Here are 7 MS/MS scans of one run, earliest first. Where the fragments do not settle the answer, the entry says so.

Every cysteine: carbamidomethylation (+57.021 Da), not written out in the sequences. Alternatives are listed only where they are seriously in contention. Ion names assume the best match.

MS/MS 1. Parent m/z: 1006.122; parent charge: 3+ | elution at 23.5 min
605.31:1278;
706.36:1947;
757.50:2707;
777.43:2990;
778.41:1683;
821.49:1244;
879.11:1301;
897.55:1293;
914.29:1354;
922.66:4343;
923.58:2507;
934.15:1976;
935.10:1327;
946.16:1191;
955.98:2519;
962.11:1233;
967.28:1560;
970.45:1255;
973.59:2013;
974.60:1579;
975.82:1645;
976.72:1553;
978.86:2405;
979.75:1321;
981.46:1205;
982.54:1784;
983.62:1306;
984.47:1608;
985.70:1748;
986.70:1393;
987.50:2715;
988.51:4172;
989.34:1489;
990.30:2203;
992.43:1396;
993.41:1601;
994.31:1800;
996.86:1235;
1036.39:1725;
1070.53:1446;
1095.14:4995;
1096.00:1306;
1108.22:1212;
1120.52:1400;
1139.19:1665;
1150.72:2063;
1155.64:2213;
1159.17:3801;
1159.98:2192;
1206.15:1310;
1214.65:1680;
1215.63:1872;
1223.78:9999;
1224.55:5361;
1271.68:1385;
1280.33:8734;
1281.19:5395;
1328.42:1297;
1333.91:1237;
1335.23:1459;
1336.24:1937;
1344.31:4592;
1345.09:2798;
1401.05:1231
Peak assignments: y6 = 605.31, y7 = 706.36, y8 = 777.43, y10 = 1036.39, y12 = 1328.42, y14++ = 757.50, y15++ = 821.49, y16++ = 879.11, y17++ = 922.66, y20++ = 1095.14, y21++ = 1159.17, y22++ = 1223.78, y23++ = 1280.33, y24++ = 1344.31, b19++ = 1070.53, b22++ = 1206.15, y8 13C = 778.41
Putative peptide: SGALQIEQSEESDQGKYECVATNSAGTR picked at isotope +1
Estimated confidence: 0.70
Runners-up: SGALQ(deam)IEQSEESDQGKYECVATNSAGTR (0.05); SGALQIEQ(deam)SEESDQGKYECVATNSAGTR (0.05)
Source protein: Receptor-type tyrosine-protein phosphatase delta (PTPRD, A0A3Q2GVS9); Measured neutral mass: 3015.344 Da (M+1 peak)

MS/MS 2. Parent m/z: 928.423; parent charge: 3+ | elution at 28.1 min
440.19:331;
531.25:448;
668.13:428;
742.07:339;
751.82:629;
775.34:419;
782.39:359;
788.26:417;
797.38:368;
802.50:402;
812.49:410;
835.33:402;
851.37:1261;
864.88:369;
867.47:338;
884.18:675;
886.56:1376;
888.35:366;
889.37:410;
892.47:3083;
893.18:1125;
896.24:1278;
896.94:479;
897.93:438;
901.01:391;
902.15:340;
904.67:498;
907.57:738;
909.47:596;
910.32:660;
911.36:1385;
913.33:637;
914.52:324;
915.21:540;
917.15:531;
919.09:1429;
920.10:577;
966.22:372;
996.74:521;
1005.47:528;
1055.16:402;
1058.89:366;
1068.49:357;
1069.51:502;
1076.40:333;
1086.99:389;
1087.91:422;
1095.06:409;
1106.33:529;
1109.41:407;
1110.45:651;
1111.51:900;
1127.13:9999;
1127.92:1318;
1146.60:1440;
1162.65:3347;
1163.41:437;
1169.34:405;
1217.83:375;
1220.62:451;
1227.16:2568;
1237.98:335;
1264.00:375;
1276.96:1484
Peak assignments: y10 = 886.56, y18++ = 919.09, y22++ = 1127.13, y23++ = 1162.65, y24++ = 1227.16, y25++ = 1276.96, y25+++ = 851.37, b5 = 531.25, b7 = 775.34, y12-H2O = 1111.51
Putative peptide: ACVEAPM(ox)GN(deam)PICSLHDQGAGGNGNVLK
Estimated confidence: 0.70
Runners-up: ACVEAPM(ox)GNPICSLHDQGAGGN(deam)GNVLK (0.10); ACVEAPM(ox)GNPICSLHDQ(deam)GAGGNGNVLK (0.05)
Source protein: Phosphoribosylformylglycinamidine synthase (PFAS, F7DW21); Measured neutral mass: 2782.247 Da

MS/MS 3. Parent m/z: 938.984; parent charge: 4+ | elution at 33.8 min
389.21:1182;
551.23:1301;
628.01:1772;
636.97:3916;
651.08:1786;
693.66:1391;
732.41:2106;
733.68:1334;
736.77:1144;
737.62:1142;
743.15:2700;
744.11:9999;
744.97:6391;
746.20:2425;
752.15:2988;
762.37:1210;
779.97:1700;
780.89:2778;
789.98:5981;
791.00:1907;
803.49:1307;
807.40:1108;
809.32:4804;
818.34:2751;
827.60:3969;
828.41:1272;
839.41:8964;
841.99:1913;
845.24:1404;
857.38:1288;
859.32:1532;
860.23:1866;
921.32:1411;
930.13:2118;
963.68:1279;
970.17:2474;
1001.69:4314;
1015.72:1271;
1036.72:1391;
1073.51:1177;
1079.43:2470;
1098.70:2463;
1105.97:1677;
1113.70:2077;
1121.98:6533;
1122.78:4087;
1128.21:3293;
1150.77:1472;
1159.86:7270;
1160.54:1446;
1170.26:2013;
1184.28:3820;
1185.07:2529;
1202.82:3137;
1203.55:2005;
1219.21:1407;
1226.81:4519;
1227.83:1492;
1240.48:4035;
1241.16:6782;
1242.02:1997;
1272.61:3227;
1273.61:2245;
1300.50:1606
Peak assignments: no ion series assigned
Putative peptide: no confident match
Measured neutral mass: 3751.907 Da

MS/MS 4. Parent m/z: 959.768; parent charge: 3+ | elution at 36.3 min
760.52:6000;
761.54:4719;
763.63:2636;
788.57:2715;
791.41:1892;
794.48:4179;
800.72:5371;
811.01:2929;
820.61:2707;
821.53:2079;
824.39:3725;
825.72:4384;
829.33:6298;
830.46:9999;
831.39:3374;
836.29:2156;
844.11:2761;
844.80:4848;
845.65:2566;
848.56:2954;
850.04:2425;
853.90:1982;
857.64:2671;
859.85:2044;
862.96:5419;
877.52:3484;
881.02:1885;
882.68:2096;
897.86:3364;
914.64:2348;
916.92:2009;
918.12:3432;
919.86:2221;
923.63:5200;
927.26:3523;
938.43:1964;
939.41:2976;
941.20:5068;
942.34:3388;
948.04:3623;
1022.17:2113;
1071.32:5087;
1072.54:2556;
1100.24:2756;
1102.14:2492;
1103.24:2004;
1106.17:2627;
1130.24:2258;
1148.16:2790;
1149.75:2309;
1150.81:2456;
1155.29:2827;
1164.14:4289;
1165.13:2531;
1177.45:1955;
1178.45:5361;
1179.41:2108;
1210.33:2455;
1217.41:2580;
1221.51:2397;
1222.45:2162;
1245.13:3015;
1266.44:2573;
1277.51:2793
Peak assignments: y8 = 877.52, y11 = 1178.45, y12 = 1277.51, y19++ = 1100.24, y20++ = 1164.14, b13++ = 800.72, b14++ = 850.04, y11 13C = 1179.41
Putative peptide: EGSYIQSM(ox)KPWFEVGDENSGWSAQK picked at isotope +1
Estimated confidence: 0.50
Runners-up: EGSYIQSMKP(ox)WFEVGDENSGWSAQK picked at isotope +1 (0.10)
Measured neutral mass: 2876.282 Da (M+1 peak)

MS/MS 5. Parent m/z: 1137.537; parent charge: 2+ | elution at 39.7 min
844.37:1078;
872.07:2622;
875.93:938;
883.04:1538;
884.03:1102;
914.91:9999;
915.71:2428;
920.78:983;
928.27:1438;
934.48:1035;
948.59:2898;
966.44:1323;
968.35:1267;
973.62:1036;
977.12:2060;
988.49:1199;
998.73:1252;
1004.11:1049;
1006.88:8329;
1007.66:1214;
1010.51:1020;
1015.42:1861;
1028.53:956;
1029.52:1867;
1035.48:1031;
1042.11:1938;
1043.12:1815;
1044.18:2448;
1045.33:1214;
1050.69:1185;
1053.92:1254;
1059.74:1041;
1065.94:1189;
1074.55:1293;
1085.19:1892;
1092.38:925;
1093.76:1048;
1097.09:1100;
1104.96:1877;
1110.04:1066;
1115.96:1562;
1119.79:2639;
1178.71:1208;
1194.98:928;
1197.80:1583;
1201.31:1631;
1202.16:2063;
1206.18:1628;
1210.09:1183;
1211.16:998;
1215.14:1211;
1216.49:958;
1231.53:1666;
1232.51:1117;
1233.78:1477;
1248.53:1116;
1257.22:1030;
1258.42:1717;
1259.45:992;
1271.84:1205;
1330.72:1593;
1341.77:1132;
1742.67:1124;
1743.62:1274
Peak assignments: y9 = 1015.42, y11 = 1231.53, y12 = 1330.72, y15 = 1742.67, y15++ = 872.07, y19++ = 1044.18, b12 = 1258.42, b19++ or y18-H2O++ = 1006.88, y11 13C = 1232.51, b12 13C = 1259.45, y15 13C = 1743.62
Putative peptide: ADGSSLPEWVTDNAGNLHFSR picked at isotope +1
Estimated confidence: 0.50
Runners-up: none close
Measured neutral mass: 2273.059 Da (M+1 peak)

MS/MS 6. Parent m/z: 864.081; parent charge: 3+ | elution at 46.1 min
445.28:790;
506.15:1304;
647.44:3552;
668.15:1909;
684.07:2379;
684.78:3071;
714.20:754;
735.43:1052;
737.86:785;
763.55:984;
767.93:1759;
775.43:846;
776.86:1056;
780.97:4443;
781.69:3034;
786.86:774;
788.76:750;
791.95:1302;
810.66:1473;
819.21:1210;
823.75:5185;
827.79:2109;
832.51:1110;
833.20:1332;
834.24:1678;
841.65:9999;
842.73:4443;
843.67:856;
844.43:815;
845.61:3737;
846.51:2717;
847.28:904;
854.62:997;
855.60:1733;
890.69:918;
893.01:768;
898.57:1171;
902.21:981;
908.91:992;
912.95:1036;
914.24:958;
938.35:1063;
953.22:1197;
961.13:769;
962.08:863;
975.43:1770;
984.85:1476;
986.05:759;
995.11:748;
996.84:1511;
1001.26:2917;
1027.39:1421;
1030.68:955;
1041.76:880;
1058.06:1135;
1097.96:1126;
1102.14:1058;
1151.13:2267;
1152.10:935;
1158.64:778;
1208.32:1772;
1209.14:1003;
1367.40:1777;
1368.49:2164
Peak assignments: no ion series assigned
Putative peptide: unknown
Measured neutral mass: 2589.221 Da

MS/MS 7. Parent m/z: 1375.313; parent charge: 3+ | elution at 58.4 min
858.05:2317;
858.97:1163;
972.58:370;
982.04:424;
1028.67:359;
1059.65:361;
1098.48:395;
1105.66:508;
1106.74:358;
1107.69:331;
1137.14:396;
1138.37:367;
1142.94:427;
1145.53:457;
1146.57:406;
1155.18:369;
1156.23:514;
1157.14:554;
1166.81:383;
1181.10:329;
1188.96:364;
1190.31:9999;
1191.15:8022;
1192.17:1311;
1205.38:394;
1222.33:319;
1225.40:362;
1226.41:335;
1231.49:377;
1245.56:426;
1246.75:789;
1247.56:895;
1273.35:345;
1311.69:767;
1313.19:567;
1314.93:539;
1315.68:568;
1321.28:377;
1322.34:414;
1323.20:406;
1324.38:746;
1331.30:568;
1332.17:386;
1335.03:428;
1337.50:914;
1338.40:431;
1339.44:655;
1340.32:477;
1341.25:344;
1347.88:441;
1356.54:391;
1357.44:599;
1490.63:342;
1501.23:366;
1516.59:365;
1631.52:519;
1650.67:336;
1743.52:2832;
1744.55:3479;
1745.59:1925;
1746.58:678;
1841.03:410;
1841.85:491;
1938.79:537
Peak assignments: y18++ = 858.05, y21++ = 1028.67, y24++ = 1190.31, b12 = 1273.35, b16 = 1743.52, y12-NH3 = 1247.56, b16 13C = 1744.55
Putative peptide: GQEEGGGWDVEEDLELPPELDIPPGAAGGAEDGFFVPPTK picked at isotope +2
Estimated confidence: 0.25
Runners-up: none close
Measured neutral mass: 4122.917 Da (M+2 peak)

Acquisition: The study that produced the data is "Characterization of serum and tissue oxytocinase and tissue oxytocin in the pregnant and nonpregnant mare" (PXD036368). Species sampled: Equus caballus. Proteins were proteolysed with trypsin. These spectra were measured on Orbitrap Fusion. Expect fragment mass errors of up to 0.5 m/z.